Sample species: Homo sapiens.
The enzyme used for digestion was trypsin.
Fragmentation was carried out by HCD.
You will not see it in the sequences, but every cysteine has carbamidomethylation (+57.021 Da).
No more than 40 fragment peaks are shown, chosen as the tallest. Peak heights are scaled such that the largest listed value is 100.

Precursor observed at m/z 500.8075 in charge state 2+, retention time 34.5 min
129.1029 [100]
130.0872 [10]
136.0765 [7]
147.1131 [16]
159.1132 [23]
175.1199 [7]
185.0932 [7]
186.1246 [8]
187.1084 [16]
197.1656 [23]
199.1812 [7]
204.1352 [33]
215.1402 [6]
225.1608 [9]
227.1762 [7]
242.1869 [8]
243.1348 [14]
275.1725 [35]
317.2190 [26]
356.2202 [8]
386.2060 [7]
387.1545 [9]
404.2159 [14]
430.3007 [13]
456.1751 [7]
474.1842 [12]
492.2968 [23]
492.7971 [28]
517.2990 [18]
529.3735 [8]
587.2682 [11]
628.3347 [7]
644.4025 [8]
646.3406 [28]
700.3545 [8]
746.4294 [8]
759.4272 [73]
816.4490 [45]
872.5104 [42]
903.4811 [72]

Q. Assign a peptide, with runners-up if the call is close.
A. KLIELQ[+0.9840]AGK
Probability: 0.99

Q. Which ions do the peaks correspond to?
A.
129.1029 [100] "y1-H2O"
130.0872 [10] "y1-NH3"
136.0765 [7] "unassigned"
147.1131 [16] "y1"
159.1132 [23] "unassigned"
175.1199 [7] "unassigned"
185.0932 [7] "unassigned"
186.1246 [8] "y2-H2O"
187.1084 [16] "y2-NH3"
197.1656 [23] "unassigned"
199.1812 [7] "int(LI-CO)"
204.1352 [33] "y2"
215.1402 [6] "int(IE-CO)"
225.1608 [9] "b2-NH3"
227.1762 [7] "int(LI)"
242.1869 [8] "b2"
243.1348 [14] "int(IE)"
275.1725 [35] "y3"
317.2190 [26] "unassigned"
356.2202 [8] "int(LIE)"
386.2060 [7] "y4-H2O"
387.1545 [9] "unassigned"
404.2159 [14] "y4"
430.3007 [13] "unassigned"
456.1751 [7] "unassigned"
474.1842 [12] "unassigned"
492.2968 [23] "prec-NH3²⁺"
492.7971 [28] "prec-NH3²⁺ isotope"
517.2990 [18] "y5"
529.3735 [8] "unassigned"
587.2682 [11] "unassigned"
628.3347 [7] "y6-H2O"
644.4025 [8] "unassigned"
646.3406 [28] "y6"
700.3545 [8] "unassigned"
746.4294 [8] "unassigned"
759.4272 [73] "y7"
816.4490 [45] "unassigned"
872.5104 [42] "y8"
903.4811 [72] "unassigned"

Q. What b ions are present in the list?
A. b2.

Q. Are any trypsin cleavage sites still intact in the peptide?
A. Missed after K1; count 1.

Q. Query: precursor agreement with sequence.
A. By calculation the m/z is 500.8055, which means an error of +4.0 ppm.

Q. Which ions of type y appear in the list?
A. y1, y2, y3, y4, y5, y6, y7 and y8.